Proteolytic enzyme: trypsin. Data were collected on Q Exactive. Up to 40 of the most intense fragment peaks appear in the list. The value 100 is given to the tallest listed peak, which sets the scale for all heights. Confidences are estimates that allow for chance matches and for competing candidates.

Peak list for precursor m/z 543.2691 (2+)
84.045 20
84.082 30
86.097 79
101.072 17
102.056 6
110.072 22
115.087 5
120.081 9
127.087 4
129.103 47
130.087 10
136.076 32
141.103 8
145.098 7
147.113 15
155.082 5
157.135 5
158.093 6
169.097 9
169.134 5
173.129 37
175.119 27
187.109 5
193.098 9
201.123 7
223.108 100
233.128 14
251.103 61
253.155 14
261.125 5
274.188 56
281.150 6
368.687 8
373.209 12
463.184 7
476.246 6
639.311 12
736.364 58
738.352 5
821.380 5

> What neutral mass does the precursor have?
Computed: 1084.524 Da. Method: (m/z − 1.00728) × 2.

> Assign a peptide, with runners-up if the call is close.
SYVPYSDVR
Probability: 99%

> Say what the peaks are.
175.119 [y_1], 274.188 [y_2], 476.246 [y_4], 639.311 [y_5], 736.364 [y_6], 368.687 [y_6++], 251.103 [b_2], 158.093 [y_1-NH3], 223.108 [a_2], 233.128 [int PY-CO], 261.125 [int PY], 463.184 [int PYSD], 136.076 [Y immonium]

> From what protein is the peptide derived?
Putative ABC-type transport system, ATPase and permease component (NITMOv2_4294, A0A0K2GIB1), residues 445 to 453.

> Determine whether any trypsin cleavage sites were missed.
None.